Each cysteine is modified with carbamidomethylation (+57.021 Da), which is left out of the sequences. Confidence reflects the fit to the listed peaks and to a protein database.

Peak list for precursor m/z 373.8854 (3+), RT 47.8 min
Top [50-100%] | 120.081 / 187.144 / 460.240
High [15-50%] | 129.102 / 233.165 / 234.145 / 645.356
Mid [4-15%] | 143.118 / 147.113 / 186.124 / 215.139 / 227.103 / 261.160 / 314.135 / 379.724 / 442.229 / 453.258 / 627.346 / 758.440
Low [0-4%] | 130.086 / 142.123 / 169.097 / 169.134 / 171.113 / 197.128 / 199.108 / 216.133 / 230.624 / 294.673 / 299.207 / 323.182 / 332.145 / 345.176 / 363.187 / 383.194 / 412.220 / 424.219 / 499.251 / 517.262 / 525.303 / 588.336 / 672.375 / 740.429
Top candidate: TLFLGKPESK
Confidence: near certain, 99%
Modifications: none; Explained intensity: 96%; Bond coverage: 8 of 9; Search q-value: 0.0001; Protein match: M24 family metallopeptidase (GQ588_06830, A0A857DHJ2); Protein's organism: Dehalobacter restrictus; Precursor neutral mass: 1118.634 Da
Matched peaks:
* 187.144 = a2
* 120.081 = immonium F
* 460.240 = y4
* 645.356 = y6
* 233.165 = LF-CO internal
* 129.102 = y1-H2O
* 234.145 = y2
* 758.440 = y7
* 215.139 = b2
* 186.124 = GK internal
* 379.724 = y7++
* 261.160 = LF internal
* 453.258 = y8++
* 442.229 = y4-H2O
* 143.118 = LG-CO internal
* 147.113 = y1
* 627.346 = y6-H2O
* 227.103 = PE internal
* 314.135 = PES internal
* 588.336 = y5
* 323.182 = y6++
* 130.086 = y1-NH3
* 412.220 = GKPE internal
* 216.133 = y2-H2O
* 199.108 = PE-CO internal
* 230.624 = y4++
* 345.176 = y3-H2O
* 363.187 = y3
* 197.128 = b2-H2O
* 299.207 = LGK internal
* 171.113 = LG internal
* 740.429 = b7-NH3
* 294.673 = y5++

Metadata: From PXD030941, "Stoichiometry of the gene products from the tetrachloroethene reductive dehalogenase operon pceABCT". Origin (species): Dehalobacter restrictus. Proteolysis: trypsin. Run on Orbitrap Exploris 480, fragmented with HCD.